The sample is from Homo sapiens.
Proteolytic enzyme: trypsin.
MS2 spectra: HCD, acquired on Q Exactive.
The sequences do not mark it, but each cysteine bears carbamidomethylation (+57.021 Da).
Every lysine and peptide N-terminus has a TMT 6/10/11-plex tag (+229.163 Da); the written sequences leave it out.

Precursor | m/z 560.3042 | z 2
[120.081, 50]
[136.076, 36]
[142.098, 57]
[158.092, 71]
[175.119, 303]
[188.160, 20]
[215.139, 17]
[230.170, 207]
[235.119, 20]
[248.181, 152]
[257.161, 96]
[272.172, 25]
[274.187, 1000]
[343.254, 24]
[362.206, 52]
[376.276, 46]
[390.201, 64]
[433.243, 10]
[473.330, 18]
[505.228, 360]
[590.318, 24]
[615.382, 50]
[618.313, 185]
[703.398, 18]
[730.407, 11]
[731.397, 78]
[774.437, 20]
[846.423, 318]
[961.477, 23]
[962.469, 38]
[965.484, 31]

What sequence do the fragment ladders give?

A precursor at m/z 560.3042 with charge 2+ means a neutral mass of 1118.594 Da.

y ladder from the C-terminus, baseline water + proton = 19.018:
y1 175.119: +156.101 = R
y2 274.187: +99.068 = V
y 615.382: +341.195 = an unread stretch
y 730.407: +115.025 = D
Delta (MH+ - last y): 389.19 = C(+57.02) with the terminal +229.16

b series, read from the N-terminus, beginning at a proton (1.007):
b1 390.201: +389.194 = C(+57.02) with the terminal +229.16
b2 505.228: +115.027 = D
b3 618.313: +113.085 = L/I
b4 731.397: +113.084 = L/I
b5 846.423: +115.026 = D
Delta (MH+ - H2O - last b): 255.17 = maybe R + V; order not shown

The spectrum is assigned to CDLIDVR, calculated mass 1118.596 Da. Telling L from I takes more than these masses.

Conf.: 0.99
Peak annotations: 158.092 [y1-NH3], 175.119 [y1], 230.170 [whole tag], 257.161 [y2-NH3], 274.187 [y2], 362.206 [a1], 390.201 [b1], 505.228 [b2], 590.318 [a3], 615.382 [y5], 618.313 [b3], 703.398 [a4], 730.407 [y6], 731.397 [b4], 846.423 [b5]